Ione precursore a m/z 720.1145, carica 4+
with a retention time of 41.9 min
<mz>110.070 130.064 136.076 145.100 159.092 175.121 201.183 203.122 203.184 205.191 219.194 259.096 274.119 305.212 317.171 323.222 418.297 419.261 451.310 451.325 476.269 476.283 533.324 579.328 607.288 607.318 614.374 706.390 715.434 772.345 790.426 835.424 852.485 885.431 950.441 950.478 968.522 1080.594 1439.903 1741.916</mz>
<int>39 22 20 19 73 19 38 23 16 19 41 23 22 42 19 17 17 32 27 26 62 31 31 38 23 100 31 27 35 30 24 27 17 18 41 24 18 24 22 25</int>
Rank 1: (+304.21)-NGMVEDWDSFQAILDHTYK(+304.21)
Probability correct: 99%
Molecular formula: C115[13C]14H193N31[15N]2O39S; Precursor error: +0.8 ppm; Cleavages seen: 12 of 18; Residues whose order the peaks leave open: D8-I13, L14-D15
Annotated peaks: b_3 607.318, immonium W 159.092, intact tag 305.212, b_6 950.441, immonium H 110.070, a_3 579.328, y_3 715.434, b_1 419.261, b_2 476.283, y_2 614.374, b_4 706.390, b_5 835.424, y_1 451.325, y_12 1741.916, y_5-NH3 950.478, y_6 1080.594, immonium Y 136.076, y_4 852.485

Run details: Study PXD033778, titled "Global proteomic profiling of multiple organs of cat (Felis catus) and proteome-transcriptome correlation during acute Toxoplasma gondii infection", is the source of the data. The sample material stems from Felis catus. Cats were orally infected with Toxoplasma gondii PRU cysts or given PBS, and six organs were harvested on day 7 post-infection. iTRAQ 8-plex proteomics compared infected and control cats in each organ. Digest: trypsin. The data come from TripleTOF 5600.